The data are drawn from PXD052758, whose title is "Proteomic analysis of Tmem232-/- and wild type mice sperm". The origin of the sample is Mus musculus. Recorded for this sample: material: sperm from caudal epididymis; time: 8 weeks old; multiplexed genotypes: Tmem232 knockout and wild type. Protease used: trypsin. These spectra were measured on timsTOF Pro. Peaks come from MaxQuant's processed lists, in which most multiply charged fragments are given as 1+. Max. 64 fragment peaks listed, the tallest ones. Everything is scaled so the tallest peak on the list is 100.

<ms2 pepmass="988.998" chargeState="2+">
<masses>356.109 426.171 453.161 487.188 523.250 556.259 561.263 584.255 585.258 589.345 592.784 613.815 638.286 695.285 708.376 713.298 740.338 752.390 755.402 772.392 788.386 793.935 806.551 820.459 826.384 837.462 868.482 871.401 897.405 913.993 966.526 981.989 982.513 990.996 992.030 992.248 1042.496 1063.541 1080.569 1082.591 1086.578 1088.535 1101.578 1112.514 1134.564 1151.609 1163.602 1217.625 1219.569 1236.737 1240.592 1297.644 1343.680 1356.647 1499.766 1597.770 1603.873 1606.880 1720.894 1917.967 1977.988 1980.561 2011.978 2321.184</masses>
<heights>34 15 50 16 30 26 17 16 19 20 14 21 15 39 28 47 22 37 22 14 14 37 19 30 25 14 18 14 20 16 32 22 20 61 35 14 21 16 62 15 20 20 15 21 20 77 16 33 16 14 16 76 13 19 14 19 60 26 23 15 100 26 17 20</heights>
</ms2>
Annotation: 752.390 y6; 966.526 y8; 1080.569 y9; 1151.609 y10; 1603.873 y14; 584.255 b5; 713.298 b6; 826.384 b7; 1112.514 b10; 1063.541 y9-NH3; 793.935 y14-NH3++; 356.109 b3-H2O; 453.161 b4-H2O; 695.285 b6-H2O; 556.259 a5
Candidate sequences:
#1 EEDPLELANTLYNNTIK, confident, 99%
Formula: C86H137N21O32 | Backbone bonds with an ion: 8 of 16 | Species: Mus musculus | Order taken from the database: E1-D3, P4-L5, Y12-K17